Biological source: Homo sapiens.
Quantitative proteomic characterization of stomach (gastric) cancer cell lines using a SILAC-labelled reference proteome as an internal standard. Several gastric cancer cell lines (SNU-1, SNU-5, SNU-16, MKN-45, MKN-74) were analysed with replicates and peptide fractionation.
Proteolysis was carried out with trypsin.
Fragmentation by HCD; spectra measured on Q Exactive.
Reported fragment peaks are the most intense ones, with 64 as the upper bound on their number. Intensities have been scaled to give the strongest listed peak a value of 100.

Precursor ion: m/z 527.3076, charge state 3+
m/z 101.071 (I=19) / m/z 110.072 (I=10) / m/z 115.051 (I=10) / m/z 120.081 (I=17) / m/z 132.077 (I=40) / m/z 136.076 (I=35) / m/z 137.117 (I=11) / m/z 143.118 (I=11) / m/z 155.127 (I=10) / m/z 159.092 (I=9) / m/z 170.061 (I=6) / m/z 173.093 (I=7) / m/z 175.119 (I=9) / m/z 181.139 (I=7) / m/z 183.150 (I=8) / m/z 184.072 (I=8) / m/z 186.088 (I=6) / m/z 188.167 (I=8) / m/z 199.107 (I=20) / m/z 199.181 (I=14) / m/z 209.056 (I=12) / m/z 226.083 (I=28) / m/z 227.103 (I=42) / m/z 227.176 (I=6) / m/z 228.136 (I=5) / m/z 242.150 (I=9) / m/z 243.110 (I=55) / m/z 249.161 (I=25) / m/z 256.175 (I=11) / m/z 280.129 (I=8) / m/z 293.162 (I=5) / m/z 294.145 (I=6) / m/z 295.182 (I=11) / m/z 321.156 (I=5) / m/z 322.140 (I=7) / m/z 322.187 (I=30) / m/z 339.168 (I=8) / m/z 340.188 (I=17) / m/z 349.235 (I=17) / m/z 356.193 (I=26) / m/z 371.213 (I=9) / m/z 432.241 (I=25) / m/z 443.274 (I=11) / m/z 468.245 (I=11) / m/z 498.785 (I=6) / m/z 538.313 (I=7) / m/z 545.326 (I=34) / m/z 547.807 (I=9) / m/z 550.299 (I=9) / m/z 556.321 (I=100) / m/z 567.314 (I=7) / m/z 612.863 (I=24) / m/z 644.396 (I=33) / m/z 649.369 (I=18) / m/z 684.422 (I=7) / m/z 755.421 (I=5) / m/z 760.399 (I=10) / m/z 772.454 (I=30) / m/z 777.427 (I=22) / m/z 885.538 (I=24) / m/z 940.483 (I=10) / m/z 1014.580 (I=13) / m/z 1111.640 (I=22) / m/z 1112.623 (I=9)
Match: NQLLPELQVIHNR[Label:13C(6)]
Match confidence: confident, 99%
Elemental formula: C63[13C]6H116N22O20; Error: +4.6 ppm; Share of listed intensity explained: 60%; Bond coverage: 11 of 12; Source protein: Importin-11 (IPO11, Q9UI26); Protein positions: 476-488; Observed mass: 1578.901 Da
Peaks accounted for: 556.32 y(9)++ | 243.11 b(2) | 227.10 internal PE | 545.33 y(4) | 644.40 y(5) | 772.45 y(6) | 226.08 b(2)-NH3 | 356.19 b(3) | 432.24 y(3) | 612.86 y(10)++ | 885.54 y(7) | 1111.64 y(9) | 199.11 internal PE-CO | 101.07 Q immonium | 340.19 internal LPE | 199.18 internal LL-CO | 1014.58 y(8) | 443.27 y(7)++ | 468.25 internal PELQ | 295.18 y(2) | 110.07 H immonium | 242.15 internal QL | 547.81 y(9)-NH3++ | 339.17 b(3)-NH3 | 567.31 internal PELQV | 181.14 y(1) | 498.79 y(8)-H2O++ | 227.18 internal LL | 755.42 y(6)-NH3 | 228.14 internal QV